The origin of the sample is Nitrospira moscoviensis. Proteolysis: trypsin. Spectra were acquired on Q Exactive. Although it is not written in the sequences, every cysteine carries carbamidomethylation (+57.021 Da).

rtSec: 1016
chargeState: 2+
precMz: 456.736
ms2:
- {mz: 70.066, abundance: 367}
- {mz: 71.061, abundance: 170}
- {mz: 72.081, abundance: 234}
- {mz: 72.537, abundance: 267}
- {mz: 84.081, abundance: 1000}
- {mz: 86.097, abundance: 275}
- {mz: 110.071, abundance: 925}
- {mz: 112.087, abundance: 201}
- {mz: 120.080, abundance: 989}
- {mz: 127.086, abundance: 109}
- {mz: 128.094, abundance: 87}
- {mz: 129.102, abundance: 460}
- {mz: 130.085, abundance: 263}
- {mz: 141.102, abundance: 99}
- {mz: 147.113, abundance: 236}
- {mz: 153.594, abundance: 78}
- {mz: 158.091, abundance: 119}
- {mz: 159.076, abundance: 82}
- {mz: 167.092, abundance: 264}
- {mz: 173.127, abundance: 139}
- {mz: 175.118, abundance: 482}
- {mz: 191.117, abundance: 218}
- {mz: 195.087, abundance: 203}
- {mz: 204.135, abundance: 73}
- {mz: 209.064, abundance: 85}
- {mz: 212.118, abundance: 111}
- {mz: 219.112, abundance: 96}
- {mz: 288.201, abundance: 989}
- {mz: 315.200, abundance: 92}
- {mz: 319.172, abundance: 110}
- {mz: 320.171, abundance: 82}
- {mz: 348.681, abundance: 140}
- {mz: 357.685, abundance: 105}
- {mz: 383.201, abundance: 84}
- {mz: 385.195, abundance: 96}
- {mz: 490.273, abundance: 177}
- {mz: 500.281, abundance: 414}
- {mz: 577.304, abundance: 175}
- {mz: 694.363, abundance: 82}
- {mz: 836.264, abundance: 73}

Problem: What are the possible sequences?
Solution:
  FAGHPDLR 99%

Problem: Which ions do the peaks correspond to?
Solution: 175.118 y(1); 288.201 y(2); 500.281 y(4); 319.172 y(5)++; 694.363 y(6); 383.201 y(7)++; 219.112 b(2); 158.091 y(1)-NH3; 191.117 a(2); 167.092 int GH-CO; 195.087 int GH; 70.066 immonium P; 86.097 immonium L/I; 110.071 immonium H; 112.087 immonium R-NH3; 120.080 immonium F

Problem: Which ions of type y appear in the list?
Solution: y1, y2, y4, y5, y6 and y7.

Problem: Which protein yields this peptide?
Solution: NADH-quinone oxidoreductase, subunits C and D (nuoCD, A0A0K2G8R0), residues 123 to 130.